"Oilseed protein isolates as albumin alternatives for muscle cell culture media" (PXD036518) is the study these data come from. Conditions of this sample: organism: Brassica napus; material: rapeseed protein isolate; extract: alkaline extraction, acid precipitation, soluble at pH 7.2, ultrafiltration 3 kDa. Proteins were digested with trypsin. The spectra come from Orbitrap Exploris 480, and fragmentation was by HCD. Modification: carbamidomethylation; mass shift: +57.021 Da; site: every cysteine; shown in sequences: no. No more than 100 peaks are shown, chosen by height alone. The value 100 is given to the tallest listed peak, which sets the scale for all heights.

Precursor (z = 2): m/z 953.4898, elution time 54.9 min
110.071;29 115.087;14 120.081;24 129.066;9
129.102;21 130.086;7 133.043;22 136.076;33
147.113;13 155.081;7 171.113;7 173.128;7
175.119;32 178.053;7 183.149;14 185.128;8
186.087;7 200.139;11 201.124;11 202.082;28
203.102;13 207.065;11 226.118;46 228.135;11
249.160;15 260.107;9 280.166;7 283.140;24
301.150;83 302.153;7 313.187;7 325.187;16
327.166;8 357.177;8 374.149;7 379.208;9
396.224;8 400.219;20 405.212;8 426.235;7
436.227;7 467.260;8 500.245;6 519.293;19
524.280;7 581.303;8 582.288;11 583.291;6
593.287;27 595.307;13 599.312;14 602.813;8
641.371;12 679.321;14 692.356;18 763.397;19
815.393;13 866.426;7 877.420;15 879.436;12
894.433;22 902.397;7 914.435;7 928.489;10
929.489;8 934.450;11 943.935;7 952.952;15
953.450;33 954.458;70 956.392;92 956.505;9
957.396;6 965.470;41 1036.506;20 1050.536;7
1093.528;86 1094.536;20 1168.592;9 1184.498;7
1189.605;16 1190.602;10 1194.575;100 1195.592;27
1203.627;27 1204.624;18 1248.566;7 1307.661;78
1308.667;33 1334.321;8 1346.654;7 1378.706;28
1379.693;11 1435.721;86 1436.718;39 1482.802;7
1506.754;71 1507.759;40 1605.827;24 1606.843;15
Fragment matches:
1194.575 → y12
1435.721 → y15
1093.528 → y11
301.150 → b3
1307.661 → y13
1506.754 → y16
965.470 → y9
1507.759 → y16 iso1
1436.718 → y15 iso1
1308.667 → y13 iso1
175.119 → y1
202.082 → b2
1378.706 → y14
593.287 → y5
1605.827 → y17
283.140 → b3-18
894.433 → y8
400.219 → b4
1036.506 → y10
1094.536 → y11 iso1
763.397 → y7
692.356 → y6
1606.843 → y17 iso1
599.312 → b7
203.102 → internal TT
228.135 → internal VAG
582.288 → b7-17
201.124 → internal VT
129.066 → internal AG
185.128 → internal AL
581.303 → b7-18
171.113 → internal VA
173.128 → internal VT-28
302.153 → internal MAV
313.187 → internal AGAL
583.291 → b7-17 iso1
Top hit: NSVVAGALTGAAMAVTTSER
How sure: 0.99
Intensity explained: 53% | Backbone bonds with an ion: 15 of 19 | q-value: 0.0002 | Observed mass: 1904.965 Da